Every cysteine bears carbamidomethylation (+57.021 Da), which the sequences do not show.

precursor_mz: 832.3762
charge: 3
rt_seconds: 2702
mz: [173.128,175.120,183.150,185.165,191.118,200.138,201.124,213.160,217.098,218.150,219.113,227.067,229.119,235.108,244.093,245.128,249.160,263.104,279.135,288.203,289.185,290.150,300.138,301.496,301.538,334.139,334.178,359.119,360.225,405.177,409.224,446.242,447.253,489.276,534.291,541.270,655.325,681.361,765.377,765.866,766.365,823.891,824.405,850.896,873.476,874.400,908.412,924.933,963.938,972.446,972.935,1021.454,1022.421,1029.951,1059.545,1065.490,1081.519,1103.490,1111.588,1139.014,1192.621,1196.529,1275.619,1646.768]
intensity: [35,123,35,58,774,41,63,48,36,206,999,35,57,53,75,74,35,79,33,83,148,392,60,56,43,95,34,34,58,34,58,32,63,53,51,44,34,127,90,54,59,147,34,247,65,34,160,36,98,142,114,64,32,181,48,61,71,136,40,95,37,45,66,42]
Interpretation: FAAFDQDGNGYIDREDFSSAAAK - confident
Chemical formula: C109H155N29O39; Error: +1.2 ppm; Backbone bonds with an ion: 15 of 22; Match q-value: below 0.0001; Precursor neutral mass: 2494.107 Da
Assigned peaks:
- b(2), 219.11
- a(2), 191.12
- b(3), 290.15
- y(16)++, 850.90
- y(2), 218.15
- y(19)++, 1029.95
- y(17)++, 908.41
- y(3), 289.19
- y(18)++, 972.45
- y(20)++, 1103.49
- y(7), 681.36
- y(18)-NH3++, 963.94
- y(21)++, 1139.01
- AFD internal, 334.14
- y(14)++, 765.38
- FD internal, 263.10
- DQ internal, 244.09
- y(10), 1081.52
- y(19)-NH3++, 1021.45
- y(2)-NH3, 201.12
- y(5), 447.25
- y(4), 360.23
- ID internal, 229.12
- FS internal, 235.11
- y(6), 534.29
- y(10)++, 541.27
- y(2)-H2O, 200.14
- FS-H2O internal, 217.10
- y(12)++, 655.33
- GYI internal, 334.18
- DQD internal, 359.12
- AAFD internal, 405.18

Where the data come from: The sample originates from Streptomyces peucetius subsp. caesius. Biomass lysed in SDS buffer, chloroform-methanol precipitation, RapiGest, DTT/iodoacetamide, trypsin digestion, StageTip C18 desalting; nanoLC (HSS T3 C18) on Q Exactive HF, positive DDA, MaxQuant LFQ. Digestion: trypsin. Acquisition: HCD on Q Exactive HF.